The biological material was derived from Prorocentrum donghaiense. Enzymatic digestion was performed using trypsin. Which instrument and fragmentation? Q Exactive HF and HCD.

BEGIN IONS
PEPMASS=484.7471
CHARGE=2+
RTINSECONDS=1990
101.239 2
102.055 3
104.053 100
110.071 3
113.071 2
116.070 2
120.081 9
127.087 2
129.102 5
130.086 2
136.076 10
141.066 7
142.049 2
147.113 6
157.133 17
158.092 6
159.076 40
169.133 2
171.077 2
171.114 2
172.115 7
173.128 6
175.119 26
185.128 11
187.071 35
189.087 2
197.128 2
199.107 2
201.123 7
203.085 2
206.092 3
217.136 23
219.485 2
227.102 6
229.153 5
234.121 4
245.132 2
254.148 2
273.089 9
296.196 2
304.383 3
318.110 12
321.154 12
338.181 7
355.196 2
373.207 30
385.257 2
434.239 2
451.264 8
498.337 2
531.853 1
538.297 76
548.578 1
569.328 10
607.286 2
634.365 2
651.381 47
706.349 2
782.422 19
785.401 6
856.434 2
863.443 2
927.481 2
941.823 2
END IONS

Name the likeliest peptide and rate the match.
DAMISLYR (almost certain, 99%)

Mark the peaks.
y1	175.119
y2	338.181
y3	451.264
y4	538.297
y5	651.381
y6	782.422
b2	187.071
b3	318.110
y1-NH3	158.092
y2-NH3	321.154
y3-NH3	434.239
a2	159.076
internal IS-CO	173.128
internal IS	201.123
internal AM	203.085
internal MI-CO	217.136
internal MI	245.132
Imm-M	104.053
Imm-Y	136.076

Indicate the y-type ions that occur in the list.
y1, y2, y3, y4, y5 and y6.

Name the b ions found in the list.
b2 and b3.

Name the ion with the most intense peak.
For m/z 104.053, the assignment is Imm-M: the immonium ion of methionine.

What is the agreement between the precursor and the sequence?
From the calculated m/z, 484.7471, an error of -0.1 ppm follows.